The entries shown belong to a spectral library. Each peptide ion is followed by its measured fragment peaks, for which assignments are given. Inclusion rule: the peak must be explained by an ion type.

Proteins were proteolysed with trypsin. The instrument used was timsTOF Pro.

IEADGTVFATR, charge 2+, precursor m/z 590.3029
330.174	2	y(3)-17
347.201	5	y(3)
477.247	6	y(4)-17
494.270	19	y(4)
593.337	24	y(5)
694.387	8	y(6)
751.405	49	y(7)
866.433	35	y(8)
919.455	5	y(9)-18
937.469	100	y(9)
1048.500	11	y(10)-18
1066.515	30	y(10)
Probability correct: 99%

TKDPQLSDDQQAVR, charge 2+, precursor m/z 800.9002
345.173	4	b(3)
601.340	3	y(5)
628.812	11	y(11)(2+)
683.367	2	b(6)
686.328	2	y(12)(2+)
792.388	3	precursor-17(2+)
831.395	2	y(7)
918.423	8	y(8)
1031.508	3	y(9)
1239.604	2	y(11)-17
1256.620	4	y(11)
1371.642	2	y(12)
1499.731	1	y(13)
1600.788	100	precursor
Probability correct: 99%

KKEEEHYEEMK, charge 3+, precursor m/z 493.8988
240.171	4	b(2)-17
267.110	3	internal-EH
278.153	5	y(2)
382.683	4	b(6)-17(2+)
407.194	6	y(3)
418.685	13	y(6)(2+)
422.153	5	internal-YEE
474.196	3	y(7)-18(2+)
528.736	4	b(8)-17(2+)
536.238	9	y(4)
537.247	15	b(8)(2+)
538.719	3	y(8)-18(2+)
592.759	12	b(9)-18(2+)
601.771	16	b(9)(2+)
658.776	5	b(10)-17(2+)
667.287	8	b(10)(2+)
667.788	10	y(10)-17(2+)
699.298	31	y(5)
781.378	3	b(6)
782.385	3	b(6) M+1
1184.508	26	b(9)-18
1205.485	19	y(9)-18
1223.483	32	y(9)
1351.583	71	y(10)
1479.677	100	precursor
Probability correct: 99%

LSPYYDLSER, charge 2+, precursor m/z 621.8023
261.121	7	internal-PY
391.193	11	y(3)
479.214	6	internal-YDLS
504.275	29	y(4)
521.745	23	y(8)(2+)
539.214	16	internal-PYYD
619.300	55	y(5)
782.365	100	y(6)
928.410	6	y(7)-17
945.429	80	y(7)
1042.478	38	y(8)
1129.516	5	y(9)
Probability correct: 99%